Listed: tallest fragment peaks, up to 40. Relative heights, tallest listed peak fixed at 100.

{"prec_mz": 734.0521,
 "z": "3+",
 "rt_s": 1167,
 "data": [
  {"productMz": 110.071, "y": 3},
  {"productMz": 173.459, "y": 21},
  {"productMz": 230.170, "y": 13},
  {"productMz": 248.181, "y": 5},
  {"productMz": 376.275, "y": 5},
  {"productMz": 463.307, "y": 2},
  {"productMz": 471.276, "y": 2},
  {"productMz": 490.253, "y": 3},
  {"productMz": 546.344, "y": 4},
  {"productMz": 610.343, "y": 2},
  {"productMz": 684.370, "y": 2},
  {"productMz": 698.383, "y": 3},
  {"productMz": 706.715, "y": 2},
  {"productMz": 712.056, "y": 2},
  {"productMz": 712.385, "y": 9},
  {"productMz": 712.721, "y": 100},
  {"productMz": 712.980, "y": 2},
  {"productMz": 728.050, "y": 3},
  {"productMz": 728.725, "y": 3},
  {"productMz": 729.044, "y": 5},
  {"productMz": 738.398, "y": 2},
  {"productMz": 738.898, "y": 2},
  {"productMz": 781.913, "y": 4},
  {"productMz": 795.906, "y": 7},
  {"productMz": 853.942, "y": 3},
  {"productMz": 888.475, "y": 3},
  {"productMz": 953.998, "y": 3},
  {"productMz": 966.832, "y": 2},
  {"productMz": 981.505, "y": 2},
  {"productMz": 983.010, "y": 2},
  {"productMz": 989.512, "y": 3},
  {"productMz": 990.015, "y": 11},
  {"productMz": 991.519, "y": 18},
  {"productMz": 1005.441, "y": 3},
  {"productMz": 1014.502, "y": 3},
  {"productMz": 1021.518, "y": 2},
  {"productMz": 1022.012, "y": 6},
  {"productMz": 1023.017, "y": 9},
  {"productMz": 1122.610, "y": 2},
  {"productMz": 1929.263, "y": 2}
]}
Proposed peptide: (+229.16)-MEQEEELK(+229.16)DM(+15.99)SK(+229.16)
Confidence: 90%
Theoretical neutral mass: 2199.1372 Da | Precursor error: -1.2 ppm | Intensity explained: 52% | Organism: Homo sapiens | Measured neutral mass: 2199.134 Da
Ion assignments:
m/z 376.28: y1
m/z 463.31: y2
m/z 610.34: y3
m/z 490.25: b2
m/z 1005.44: b6
m/z 738.40: b8++
m/z 795.91: b9++
m/z 546.34: y3-CH4SO
m/z 712.72: prec-CH4SO+++
m/z 728.05: prec-H2O+++
m/z 230.17: tag ion
m/z 738.90: b8++ isotope

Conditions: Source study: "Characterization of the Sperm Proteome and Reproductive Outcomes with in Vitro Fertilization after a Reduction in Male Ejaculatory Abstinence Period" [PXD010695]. The biological source of the sample is Homo sapiens. Conditions of this sample: material: sperm from semen; clinical group: normal. Cleaved with trypsin. The fragmentation method was HCD, and the measurements were made on Orbitrap Fusion.